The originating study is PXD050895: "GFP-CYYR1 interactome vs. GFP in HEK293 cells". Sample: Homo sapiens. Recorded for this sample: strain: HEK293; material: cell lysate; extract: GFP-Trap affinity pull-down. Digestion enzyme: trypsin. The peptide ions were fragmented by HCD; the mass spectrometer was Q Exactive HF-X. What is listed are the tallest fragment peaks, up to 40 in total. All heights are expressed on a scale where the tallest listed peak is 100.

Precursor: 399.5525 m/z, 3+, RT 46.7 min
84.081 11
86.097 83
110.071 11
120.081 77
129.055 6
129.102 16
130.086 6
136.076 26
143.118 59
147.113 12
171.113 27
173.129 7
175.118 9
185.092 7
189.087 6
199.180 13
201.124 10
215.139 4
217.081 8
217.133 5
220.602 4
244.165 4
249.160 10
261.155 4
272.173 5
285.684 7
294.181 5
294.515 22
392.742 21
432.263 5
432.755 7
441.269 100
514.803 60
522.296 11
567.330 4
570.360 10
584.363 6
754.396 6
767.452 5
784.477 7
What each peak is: 147.113: y1+, 261.155: y2+, 754.396: y6+, 201.124: b2+, 129.102: y1-H2O+, 130.086: y1-NH3+, 173.129: a2+, 84.081: imm. K-NH3, 86.097: imm. L/I, 110.071: imm. H
Shortlist:
* LSELGWLHNK | 90%
Formula: C55H85N15O15 | Monoisotopic mass: 1195.6350 Da | Error: +0.6 ppm | Share of listed intensity explained: 24% | Cleavages seen: 4 of 9 | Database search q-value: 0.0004 | Protein: Gamma-tubulin complex component 3 (TUBGCP3, Q96CW5) | Measured neutral mass: 1195.636 Da | Order taken from the database: L1-S2, E3-L4, G5-H8